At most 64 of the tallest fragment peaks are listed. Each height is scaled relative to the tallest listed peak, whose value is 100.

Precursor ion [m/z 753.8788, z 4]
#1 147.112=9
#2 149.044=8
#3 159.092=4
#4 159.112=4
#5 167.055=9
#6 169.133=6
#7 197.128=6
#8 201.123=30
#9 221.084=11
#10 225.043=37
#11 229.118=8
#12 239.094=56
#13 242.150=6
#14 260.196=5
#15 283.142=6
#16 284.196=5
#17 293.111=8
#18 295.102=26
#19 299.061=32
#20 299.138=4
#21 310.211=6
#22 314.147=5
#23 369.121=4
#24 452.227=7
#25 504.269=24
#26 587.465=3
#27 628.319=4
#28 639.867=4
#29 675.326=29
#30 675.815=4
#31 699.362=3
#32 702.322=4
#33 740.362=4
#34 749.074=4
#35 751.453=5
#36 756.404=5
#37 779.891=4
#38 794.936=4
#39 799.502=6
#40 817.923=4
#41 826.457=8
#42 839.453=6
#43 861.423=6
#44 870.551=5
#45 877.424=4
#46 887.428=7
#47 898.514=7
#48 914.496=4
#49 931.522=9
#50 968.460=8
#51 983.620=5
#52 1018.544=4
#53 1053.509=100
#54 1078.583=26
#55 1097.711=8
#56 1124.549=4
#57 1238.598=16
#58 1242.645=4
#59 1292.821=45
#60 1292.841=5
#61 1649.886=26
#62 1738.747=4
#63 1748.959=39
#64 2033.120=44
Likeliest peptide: LGLALNYSVFYYEIQNAPEQAC[Carbamidomethyl]HLAK
Estimated confidence: strong, 90%
Modifications: carbamidomethylation on C22
Calculated monoisotopic mass: 3011.4851 Da
Error: +0.3 ppm
Protein match: 14-3-3 protein gamma (YWHAG, P61981)
Protein's organism: Homo sapiens
Observed mass: 3011.486 Da
Interpreted peaks: y1 at 147.11 | y2-NH3 at 201.12 | internal-GLA at 242.15 | b3 at 284.20 | internal-QNA at 314.15 | y5 at 628.32 | y12-NH3++ at 675.33 | y6 at 699.36 | y13++ at 740.36 | y15-H2O++ at 877.42 | b9-NH3 at 914.50 | b9 at 931.52 | y9 at 1053.51 | b10 at 1078.58 | y10 at 1124.55 | y11 at 1238.60

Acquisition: Species sampled: Homo sapiens. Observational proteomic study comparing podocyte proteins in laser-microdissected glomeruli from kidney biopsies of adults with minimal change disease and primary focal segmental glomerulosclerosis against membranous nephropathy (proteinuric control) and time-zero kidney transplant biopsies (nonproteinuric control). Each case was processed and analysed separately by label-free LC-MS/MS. Recorded for this sample: material: kidney glomeruli (laser-microdissected, FFPE biopsy); clinical group: membranous nephropathy. Digestion protease: trypsin. Run on Q Exactive.